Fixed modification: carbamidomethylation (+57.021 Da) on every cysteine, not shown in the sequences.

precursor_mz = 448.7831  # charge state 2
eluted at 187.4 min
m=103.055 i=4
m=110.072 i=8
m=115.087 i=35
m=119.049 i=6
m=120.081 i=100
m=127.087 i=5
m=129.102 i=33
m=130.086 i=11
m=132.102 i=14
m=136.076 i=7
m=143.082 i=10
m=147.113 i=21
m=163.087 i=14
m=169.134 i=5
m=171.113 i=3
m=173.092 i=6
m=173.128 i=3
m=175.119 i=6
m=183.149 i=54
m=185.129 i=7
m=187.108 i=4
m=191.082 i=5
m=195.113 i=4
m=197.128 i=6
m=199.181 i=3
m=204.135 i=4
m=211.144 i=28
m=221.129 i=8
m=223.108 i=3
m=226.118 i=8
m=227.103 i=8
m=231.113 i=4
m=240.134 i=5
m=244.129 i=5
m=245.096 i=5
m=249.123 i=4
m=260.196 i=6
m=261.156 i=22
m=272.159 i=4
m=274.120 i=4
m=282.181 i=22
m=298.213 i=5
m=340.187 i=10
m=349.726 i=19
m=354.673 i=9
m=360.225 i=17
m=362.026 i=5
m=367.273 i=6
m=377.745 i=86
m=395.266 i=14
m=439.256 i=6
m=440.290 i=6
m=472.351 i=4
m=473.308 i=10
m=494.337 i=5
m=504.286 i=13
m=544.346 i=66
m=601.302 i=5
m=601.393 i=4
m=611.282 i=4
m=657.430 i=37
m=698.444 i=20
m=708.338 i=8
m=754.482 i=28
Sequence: [Carbamyl]-VPLAIVNK
Conf.: 99%
Modified residues: carbamylation on the N-terminus
Theoretical neutral mass: 895.5491 Da
Share of listed intensity explained: 48%
Cleavages seen: 7 of 7
Protein: Cytoplasmic dynein 1 heavy chain 1 (DYNC1H1, Q14204)
Organism: Homo sapiens
Order taken from the database: none
Fragment ions: a1+ 115.09 | y1-H2O+ 129.10 | y1-NH3+ 130.09 | b1+ 143.08 | y1+ 147.11 | b2+ 240.13 | y2-NH3+ 244.13 | y2+ 261.16 | int(PLA) 282.18 | int(LAI) 298.21 | y3+ 360.23 | y7++ 377.75 | int(PLAI) 395.27 | y4+ 473.31 | int(PLAIV) 494.34 | y5+ 544.35 | y6+ 657.43 | y7+ 754.48

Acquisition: Biological source: Homo sapiens. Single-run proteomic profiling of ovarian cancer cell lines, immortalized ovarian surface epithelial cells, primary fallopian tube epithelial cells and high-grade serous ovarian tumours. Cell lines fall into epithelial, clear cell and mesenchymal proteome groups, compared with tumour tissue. The protein sample was treated with trypsin for digestion. Fragmentation = HCD.